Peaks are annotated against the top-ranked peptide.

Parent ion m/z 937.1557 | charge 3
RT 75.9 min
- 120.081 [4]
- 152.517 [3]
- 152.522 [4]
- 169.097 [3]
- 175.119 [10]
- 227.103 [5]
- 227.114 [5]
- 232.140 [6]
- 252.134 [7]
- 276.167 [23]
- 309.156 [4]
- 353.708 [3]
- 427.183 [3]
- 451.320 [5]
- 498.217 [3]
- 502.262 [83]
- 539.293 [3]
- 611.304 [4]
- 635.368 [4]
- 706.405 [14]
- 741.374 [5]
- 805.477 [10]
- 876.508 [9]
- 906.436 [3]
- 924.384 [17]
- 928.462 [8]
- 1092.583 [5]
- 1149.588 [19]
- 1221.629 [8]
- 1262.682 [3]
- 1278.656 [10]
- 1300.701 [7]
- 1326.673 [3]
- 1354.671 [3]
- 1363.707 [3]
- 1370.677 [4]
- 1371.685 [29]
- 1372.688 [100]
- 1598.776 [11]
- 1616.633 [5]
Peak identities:
227.114,y2
539.293,y5
1149.588,y11
1262.682,y12
1363.707,y13
635.368,b3
706.405,b4
805.477,b5
876.508,b6
1092.583,b8
1221.629,b9
1278.656,b10
427.183,internal PEAE
498.217,internal PEAEA
611.304,internal PEAEAL
Putative peptide: (tmtpro)-TQTAVASEEGPATLPEAEALLAQHA
Certainty: 0.99
Formula: C115[13C]7H198N30[15N]2O43; Calculated monoisotopic mass: 2808.4466 Da; Intensity explained: 23%; Bonds covered: 12 of 24; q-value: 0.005; Neutral mass: 2808.445 Da; Specificity: one end was not made by the enzyme; Stretches of unproven order: T1-T3, S7-E8, P11-A12, P15-L20, L21-Q23, H24-A25

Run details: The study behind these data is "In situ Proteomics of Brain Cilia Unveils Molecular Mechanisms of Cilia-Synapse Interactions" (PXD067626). Organism(s): Mus musculus. The sample: extract: streptavidin-enriched biotinylated proteins; fraction: fraction 3. Proteolytic enzyme: trypsin. Fragmentation by HCD.